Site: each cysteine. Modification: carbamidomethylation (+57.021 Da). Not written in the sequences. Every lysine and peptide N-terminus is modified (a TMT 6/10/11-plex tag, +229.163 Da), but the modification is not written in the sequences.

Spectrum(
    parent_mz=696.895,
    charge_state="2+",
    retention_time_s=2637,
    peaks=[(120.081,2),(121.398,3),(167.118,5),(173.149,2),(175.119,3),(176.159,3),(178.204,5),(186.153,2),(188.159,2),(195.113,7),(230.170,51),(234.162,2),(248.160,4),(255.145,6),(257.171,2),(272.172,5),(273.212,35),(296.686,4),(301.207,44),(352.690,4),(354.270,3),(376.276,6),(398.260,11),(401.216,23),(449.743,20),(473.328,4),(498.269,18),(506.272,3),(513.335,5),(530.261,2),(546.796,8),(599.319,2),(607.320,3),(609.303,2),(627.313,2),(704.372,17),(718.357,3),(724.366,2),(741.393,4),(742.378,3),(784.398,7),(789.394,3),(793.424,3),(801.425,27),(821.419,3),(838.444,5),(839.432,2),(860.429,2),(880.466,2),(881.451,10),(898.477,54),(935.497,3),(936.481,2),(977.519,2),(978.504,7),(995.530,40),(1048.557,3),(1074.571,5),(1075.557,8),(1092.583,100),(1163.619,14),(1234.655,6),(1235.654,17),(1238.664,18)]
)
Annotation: imm(F) = 120.08, int(PP-28) = 167.12, y1 = 175.12, int(PP) = 195.11, whole tag = 230.17, y2-17 = 255.15, y2 = 272.17, a1 = 273.21, b1 = 301.21, y6^2 = 352.69, b2 = 398.26, y7^2 = 401.22, y8^2 = 449.74, y9^2 = 498.27, y4 = 506.27, int(PPTSF) = 530.26, y10^2 = 546.80, y5 = 607.32, int(PPPTSF) = 627.31, y6 = 704.37, y7-17 = 784.40, y7 = 801.43, y8-18 = 880.47, y8-17 = 881.45, y8 = 898.48, y9-18 = 977.52, y9-17 = 978.50, y9 = 995.53, y10-18 = 1074.57, y10-17 = 1075.56, y10 = 1092.58
Matches:
* APPPPPTSFPR, probability 99%
Calculated mass: 1391.7764 Da
Protein: Protein transport protein Sec16A (Sec16a, E9QAT4)
Precursor neutral mass: 1391.775 Da
Order not shown by the fragments: S8-F9

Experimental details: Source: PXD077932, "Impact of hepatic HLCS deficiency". Biological source: Mus musculus. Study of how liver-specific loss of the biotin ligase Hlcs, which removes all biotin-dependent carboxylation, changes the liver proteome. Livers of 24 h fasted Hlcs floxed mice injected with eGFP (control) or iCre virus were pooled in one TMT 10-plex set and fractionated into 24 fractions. The sample: run type: fraction series; material: liver; genotype: Hlcs floxed; time: 24 h fasted; tmt mix: eGFP-injected control and iCre-injected Hlcs liver knockout; fraction: 14. The proteins underwent trypsin digestion. The spectra come from Orbitrap Fusion Lumos, and fragmentation was by HCD.